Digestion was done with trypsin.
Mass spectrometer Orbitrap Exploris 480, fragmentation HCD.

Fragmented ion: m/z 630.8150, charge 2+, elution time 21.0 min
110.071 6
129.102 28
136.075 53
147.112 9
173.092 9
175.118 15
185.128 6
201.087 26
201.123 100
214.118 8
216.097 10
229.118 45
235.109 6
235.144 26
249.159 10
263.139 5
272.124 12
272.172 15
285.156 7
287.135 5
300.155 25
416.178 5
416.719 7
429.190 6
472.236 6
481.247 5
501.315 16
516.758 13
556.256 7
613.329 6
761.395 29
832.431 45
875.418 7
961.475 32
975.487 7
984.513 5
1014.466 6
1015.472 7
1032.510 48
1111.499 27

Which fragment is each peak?
175.12 y1 +R, 272.17 y2 +P, 501.32 y4 +TK, 761.40 y6 +ME, 832.43 y7 +A, 416.72 y7(2+), 961.48 y8 +E, 1032.51 y9 +A, 516.76 y9(2+), 229.12 b2 +DI, 300.16 b3 +A, 613.33 y5-17, 472.24 y8-18(2+), 201.12 a2, 173.09 internal AE-28, 185.13 internal IA, 201.09 internal AE, 272.12 internal AEA

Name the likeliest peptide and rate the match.
* DIAEAMETKPR	0.99

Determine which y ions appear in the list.
y1, y2, y4, y6, y7, y8 and y9.

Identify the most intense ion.
The ion observed at m/z 201.123 is a2. It represents the first 2 residues (DI), charge 1+, minus CO.